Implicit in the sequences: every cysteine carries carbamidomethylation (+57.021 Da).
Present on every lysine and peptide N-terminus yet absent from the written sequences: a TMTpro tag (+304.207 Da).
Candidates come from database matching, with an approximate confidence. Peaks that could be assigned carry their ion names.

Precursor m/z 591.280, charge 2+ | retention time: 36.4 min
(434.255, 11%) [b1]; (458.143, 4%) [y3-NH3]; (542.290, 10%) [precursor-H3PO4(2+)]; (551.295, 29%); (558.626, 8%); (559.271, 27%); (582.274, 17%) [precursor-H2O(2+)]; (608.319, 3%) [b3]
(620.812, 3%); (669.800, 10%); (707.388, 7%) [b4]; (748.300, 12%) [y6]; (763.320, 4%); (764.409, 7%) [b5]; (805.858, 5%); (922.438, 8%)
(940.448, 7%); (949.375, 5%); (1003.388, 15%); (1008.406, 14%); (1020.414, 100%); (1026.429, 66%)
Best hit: ESSVGY[+79.9663]R, 0.99
Elemental formula: C41[13C]7H78N11[15N]2O19P
Theoretical neutral mass: 1180.5450 Da
Matched intensity: 19%
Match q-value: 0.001
Protein: Ras and Rab interactor 1 (RIN1, Q13671)
Residues: 290-296
Residues whose order the peaks leave open: Y6-R7

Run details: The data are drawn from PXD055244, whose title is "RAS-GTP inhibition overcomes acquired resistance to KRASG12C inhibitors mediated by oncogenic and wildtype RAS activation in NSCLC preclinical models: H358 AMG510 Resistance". In terms of species, the sample is from Homo sapiens. The study examines how non-small cell lung cancer cells acquire resistance to the KRAS G12C inhibitor AMG510 (sotorasib). Parental and AMG510-resistant H358 cells, each untreated or treated with AMG510 in triplicate, were multiplexed with TMT. They were profiled for protein expression, global phosphorylation (IMAC) and tyrosine phosphorylation. Sample conditions: strain: NCI-H358; material: cells; mixed: parental and AMG510-resistant cells, untreated or AMG510-treated, 3 replicates each. Protease used: trypsin. Mass spectrometer: Q Exactive.